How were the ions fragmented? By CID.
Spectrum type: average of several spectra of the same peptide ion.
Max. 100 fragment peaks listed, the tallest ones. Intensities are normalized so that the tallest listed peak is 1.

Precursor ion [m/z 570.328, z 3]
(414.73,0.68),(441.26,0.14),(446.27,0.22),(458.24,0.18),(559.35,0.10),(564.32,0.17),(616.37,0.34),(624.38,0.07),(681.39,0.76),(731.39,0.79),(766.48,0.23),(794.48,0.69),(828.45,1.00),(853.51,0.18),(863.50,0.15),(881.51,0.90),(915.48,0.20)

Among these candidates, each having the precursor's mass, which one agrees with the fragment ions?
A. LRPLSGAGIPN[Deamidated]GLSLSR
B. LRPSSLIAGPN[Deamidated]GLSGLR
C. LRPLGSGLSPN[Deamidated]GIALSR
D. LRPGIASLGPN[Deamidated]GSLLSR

C fits best. b and y ions that find a matching peak: 1 for A, 0 for B, 13 for C and 0 for D.

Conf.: 0.99
Fragment assignments:
y4 446.27
y5 559.35
y6 616.37
y7 731.39
y8 828.45
y8 2+ 414.73
y9 915.48
y9 2+ 458.24
b6 624.38
b7 681.39
b8 794.48
b9 881.51
b9 2+ 441.26
b9-H2O 863.50
a8 766.48
a9 853.51
precursor-H2O 3+ 564.32